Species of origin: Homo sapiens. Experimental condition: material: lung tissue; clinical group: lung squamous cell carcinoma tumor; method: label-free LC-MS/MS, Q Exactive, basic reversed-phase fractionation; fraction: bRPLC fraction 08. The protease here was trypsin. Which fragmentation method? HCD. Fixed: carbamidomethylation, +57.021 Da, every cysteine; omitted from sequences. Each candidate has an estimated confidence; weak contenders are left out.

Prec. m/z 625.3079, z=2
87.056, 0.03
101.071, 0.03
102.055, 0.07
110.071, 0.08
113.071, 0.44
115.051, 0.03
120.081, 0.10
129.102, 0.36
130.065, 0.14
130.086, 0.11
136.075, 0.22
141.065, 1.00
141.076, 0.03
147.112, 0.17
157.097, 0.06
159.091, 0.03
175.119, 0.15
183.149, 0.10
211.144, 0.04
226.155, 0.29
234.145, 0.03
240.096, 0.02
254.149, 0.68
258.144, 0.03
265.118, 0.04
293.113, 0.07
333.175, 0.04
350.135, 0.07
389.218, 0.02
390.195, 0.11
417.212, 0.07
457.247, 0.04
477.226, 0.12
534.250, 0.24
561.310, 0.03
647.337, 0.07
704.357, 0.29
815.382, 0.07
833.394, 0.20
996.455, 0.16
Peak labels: 87.056 = GG-CO internal, 102.055 = E immonium, 113.071 = a1+, 115.051 = GG internal, 129.102 = y1-H2O+, 130.086 = y1-NH3+, 136.075 = Y immonium, 141.065 = b1+, 147.112 = y1+, 226.155 = a2+, 254.149 = b2+, 258.144 = y2-H2O+, 265.118 = YE-CO internal, 293.113 = YE internal, 333.175 = y3+, 350.135 = YEG internal, 389.218 = a3+, 390.195 = y4+, 417.212 = b3+, 477.226 = y5+, 534.250 = y6+, 647.337 = y7+, 704.357 = y8+, 815.382 = y9-H2O+, 833.394 = y9+, 996.455 = y10+
Likeliest peptide: [Carbamyl]-PLYEGLGSGGEK (very strong)
Modified residues: carbamylation on the N-terminus; Monoisotopic mass: 1248.5986 Da; Explained intensity: 85%; Bond coverage: 10 of 11; Protein match: Actin-related protein 10 (ACTR10, Q9NZ32); Position in protein: 2-13; Order not shown by the fragments: G10-E11